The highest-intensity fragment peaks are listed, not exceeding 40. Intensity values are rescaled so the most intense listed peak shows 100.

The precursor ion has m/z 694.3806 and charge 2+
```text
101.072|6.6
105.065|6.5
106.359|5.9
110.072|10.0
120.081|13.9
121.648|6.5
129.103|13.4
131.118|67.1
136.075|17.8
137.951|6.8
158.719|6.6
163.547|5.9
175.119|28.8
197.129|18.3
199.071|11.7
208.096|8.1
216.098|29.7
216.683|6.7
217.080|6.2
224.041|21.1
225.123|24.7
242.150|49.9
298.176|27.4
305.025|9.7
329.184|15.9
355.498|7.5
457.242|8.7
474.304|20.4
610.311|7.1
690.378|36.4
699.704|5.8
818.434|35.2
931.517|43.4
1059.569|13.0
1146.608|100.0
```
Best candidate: LQSQLQTDVSLR
Match confidence: 99%
Elemental formula: C58H102N18O21 | Monoisotopic mass: 1386.7467 Da | Precursor mass error: -0.0 ppm | Explained intensity: 61% | Species: Bacillus subtilis | Precursor neutral mass: 1386.747 Da | Stretches of unproven order: L1-Q2, T7-D8, V9-L11
Peak assignments: imm Q = 101.072, y(1) = 175.119, int TD-H2O = 199.071, int QS = 216.098, int TD = 217.080, b(2)-NH3 = 225.123, b(2) = 242.150, b(3) = 329.184, b(4) = 457.242, y(4) = 474.304, y(6) = 690.378, y(7) = 818.434, y(8) = 931.517, y(9) = 1059.569, y(10) = 1146.608

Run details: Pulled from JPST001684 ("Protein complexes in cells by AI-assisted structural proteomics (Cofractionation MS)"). organism=Bacillus subtilis subsp. subtilis str. 168. Sample conditions: strain: 168. For digestion, trypsin was used. The data come from Q Exactive.